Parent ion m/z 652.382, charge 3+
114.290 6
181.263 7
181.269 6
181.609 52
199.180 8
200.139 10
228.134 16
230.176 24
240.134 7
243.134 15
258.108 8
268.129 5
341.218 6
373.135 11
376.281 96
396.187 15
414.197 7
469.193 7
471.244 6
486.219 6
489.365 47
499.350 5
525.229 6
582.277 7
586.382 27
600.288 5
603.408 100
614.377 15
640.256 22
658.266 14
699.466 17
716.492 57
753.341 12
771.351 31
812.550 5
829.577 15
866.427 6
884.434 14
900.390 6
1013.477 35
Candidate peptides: {"EGVQEDILEILLNLK[+229.1629]": "very high"}
PTMs: a TMT 6/10/11-plex tag on K15
Elemental formula: C85[13C]4H152N19[15N]O28
Monoisotopic mass: 1954.1189 Da
Intensity explained: 80%
Bond coverage: 10 of 14
From protein: DNA-directed RNA polymerase subunit alpha (rpoA, P0A7Z6)
Location: 72-86
Organism: Escherichia coli
Order taken from the database: E1-Q4, E5-D6
Peak labels: 200.139 [internal-VQ-CO]; 228.134 [internal-VQ]; 243.134 [internal-LE]; 258.108 [internal-QE]; 268.129 [b3-H2O]; 341.218 [internal-LLN]; 373.135 [internal-QED]; 376.281 [y1]; 396.187 [b4-H2O]; 414.197 [b4]; 471.244 [internal-EDIL]; 486.219 [internal-QEDI]; 489.365 [y2]; 525.229 [b5-H2O]; 586.382 [y3-NH3]; 603.408 [y3]; 640.256 [b6-H2O]; 658.266 [b6]; 699.466 [y4-NH3]; 716.492 [y4]; 753.341 [b7-H2O]; 771.351 [b7]; 812.550 [y5-NH3]; 829.577 [y5]; 866.427 [b8-H2O]; 884.434 [b8]; 1013.477 [b9]

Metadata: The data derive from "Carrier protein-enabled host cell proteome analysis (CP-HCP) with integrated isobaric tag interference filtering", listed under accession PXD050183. The material is from Escherichia coli. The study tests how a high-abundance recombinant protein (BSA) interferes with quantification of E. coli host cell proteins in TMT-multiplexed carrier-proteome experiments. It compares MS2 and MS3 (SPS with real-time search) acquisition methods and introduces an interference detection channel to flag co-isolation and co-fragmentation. Sample conditions: strain: DH5-alpha; material: cell lysate digest; medium: LB broth. The proteins underwent trypsin digestion. Note that the data were acquired on Orbitrap Fusion with HCD fragmentation.